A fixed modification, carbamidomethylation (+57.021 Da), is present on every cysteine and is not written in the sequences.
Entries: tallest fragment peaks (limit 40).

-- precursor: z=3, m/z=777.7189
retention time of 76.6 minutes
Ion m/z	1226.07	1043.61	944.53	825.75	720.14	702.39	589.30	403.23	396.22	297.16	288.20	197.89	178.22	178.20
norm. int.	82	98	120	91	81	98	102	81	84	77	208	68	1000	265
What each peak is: 288.20 y2; 403.23 y3; 589.30 y4; 702.39 y5; 944.53 y6; 1043.61 y7; 396.22 b4
Best match: GPQLVCTGSDDGTVK(gg)LWDIR
Confidence: 0.90
Mass error: +1.0 ppm
Matched intensity: 32%
Bonds covered: 7 of 19
Source protein: U5 small nuclear ribonucleoprotein 40 kDa protein (SNRNP40, Q96DI7)
Location: 163-182
Taxon: Homo sapiens
Observed mass: 2330.135 Da
Order not shown by the fragments: G1-L4, V5-T13, I19-R20

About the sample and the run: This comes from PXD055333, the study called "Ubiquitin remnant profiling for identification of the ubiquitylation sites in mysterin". Species: Homo sapiens. Experimental condition: strain: HEK293T; material: cells; genotype: mysterin ATPase mutant (K2426A/K2775A) overexpression; extract: K-ε-GG ubiquitin remnant peptide enrichment. Proteolytic enzyme: trypsin. Fragmentation by HCD; spectra measured on Orbitrap Fusion Lumos.